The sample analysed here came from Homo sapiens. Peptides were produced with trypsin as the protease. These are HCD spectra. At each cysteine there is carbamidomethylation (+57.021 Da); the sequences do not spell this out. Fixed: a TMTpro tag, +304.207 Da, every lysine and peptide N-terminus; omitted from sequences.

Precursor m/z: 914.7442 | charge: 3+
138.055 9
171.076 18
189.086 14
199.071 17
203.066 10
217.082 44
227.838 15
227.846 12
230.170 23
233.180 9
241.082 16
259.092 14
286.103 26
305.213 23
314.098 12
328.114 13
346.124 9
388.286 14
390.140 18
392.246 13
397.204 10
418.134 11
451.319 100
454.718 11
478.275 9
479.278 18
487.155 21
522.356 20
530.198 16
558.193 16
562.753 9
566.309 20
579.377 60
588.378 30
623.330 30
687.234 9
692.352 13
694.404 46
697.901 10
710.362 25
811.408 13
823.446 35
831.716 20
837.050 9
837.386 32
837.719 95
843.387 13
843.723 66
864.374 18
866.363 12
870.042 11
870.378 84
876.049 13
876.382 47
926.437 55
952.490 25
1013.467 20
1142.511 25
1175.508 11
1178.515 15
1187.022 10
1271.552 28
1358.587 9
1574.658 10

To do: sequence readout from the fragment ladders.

The uncharged mass of the precursor at m/z 914.7442 (3+) is 2741.211 Da.

Start at 19.018 (water plus a proton) and follow the y series from the C-terminus:
y1 451.319: +432.301 = K(+304.21)
y2 522.356: +71.037 = A
y3 579.377: +57.021 = G
y4 694.404: +115.027 = D
y5 823.446: +129.042 = E
y6 952.490: +129.044 = E
The whole peptide (MH+) lies 1789.73 above the last y ion, matching a stretch that the mass alone does not identify

With a proton (1.007) as the starting point, the b ladder from the N-terminus reads:
b1 392.246: +391.239 = S with the terminal +304.21
b2 479.278: +87.032 = S
b3 566.309: +87.031 = S
b4 623.330: +57.021 = G
b5 710.362: +87.032 = S
b6 811.408: +101.046 = T
b7 926.437: +115.029 = D
b8 1013.467: +87.030 = S
b9 1142.511: +129.044 = E
b10 1271.552: +129.041 = E
b11 1358.587: +87.035 = S
b13 1574.658: +216.071 = a gap that fits D + T, or E + S (order open)

Between the cleavages of b 1574.658 and y 952.490, by the precursor mass: 216.08 = a gap that fits D + T, or E + S (order open)

Result: SSSGSTDSEES<gap 216.071><gap 216.08>EEDGAK, incomplete where a mass is shown.

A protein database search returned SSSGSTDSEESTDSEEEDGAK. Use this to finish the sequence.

216.071 Da is TD, whose residues add up to 216.075.
216.08 Da is SE, whose residues add up to 216.075.
Total: 2741.213 Da calculated, 2741.211 Da from the precursor.

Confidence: 0.99
Peak annotations: whole tag 305.213; int SEE-H2O 328.114; int SEE 346.124; b1 392.246; y1 451.319; b2 479.278; y2 522.356; b3 566.309; y3 579.377; b4 623.330; b5-H2O 692.352; y4 694.404; b5 710.362; b6 811.408; y5 823.446; b7 926.437; y6 952.490; b8 1013.467; b9 1142.511; b10 1271.552; b11 1358.587; b13 1574.658